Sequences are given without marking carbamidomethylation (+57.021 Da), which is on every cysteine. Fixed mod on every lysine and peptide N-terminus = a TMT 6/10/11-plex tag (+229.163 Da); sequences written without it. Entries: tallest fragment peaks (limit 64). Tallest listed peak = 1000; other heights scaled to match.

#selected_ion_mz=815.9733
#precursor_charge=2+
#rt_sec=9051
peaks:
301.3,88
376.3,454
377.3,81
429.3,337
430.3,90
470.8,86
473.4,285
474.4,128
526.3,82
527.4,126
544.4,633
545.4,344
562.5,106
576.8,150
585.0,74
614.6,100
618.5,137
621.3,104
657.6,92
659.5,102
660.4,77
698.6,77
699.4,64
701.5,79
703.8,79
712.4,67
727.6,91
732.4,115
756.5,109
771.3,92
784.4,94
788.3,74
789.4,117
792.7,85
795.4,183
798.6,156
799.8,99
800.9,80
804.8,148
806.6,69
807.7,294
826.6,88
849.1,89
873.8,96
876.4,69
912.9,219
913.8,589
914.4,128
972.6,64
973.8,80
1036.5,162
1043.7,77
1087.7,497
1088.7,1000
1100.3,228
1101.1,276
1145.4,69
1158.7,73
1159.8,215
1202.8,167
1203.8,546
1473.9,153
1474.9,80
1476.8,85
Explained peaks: 376.3 [y1 +K]; 473.4 [y2 +P]; 544.4 [y3 +A]; 659.5 [y4 +D]; 806.6 [y5 +F]; 1202.8 [y8 +PWL]; 301.3 [b1 +A]; 429.3 [b2 +Q]; 526.3 [b3 +P]; 712.4 [b4 +W]; 972.6 [b6 +LF]; 1087.7 [b7 +D]; 1158.7 [b8 +A]; 527.4 [y3-17]; 1088.7 [y7-17]; 377.3 [y1 isotope]; 430.3 [b2 isotope]
Proposed sequence: AQPWLFDAPK
Reliability: near certain, 99%
PTMs: only the fixed ones | Theoretical neutral mass: 1629.9285 Da | Mass error: +2.2 ppm | Explained intensity: 39% | Bonds covered: 9 of 9 | Source protein: Uridine diphosphate glucose pyrophosphatase NUDT22 (NUDT22, Q9BRQ3) | Residues: 51-60 | Species: Homo sapiens | Neutral mass: 1629.932 Da

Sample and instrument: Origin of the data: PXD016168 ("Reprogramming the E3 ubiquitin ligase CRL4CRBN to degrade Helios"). The specimen is from Homo sapiens. Experimental condition: run type: fraction series; strain: Jurkat; material: cells; health: T-cell acute lymphoblastic leukemia cell line; time: 4 hours; tmt channels: vehicle (DMSO) x3, ALV1 1 µM, ALV2 1 µM; fraction: 18. Digestion: trypsin. Spectra from Orbitrap Fusion Lumos, fragmentation method CID. Fragment tolerance: 0.5 m/z.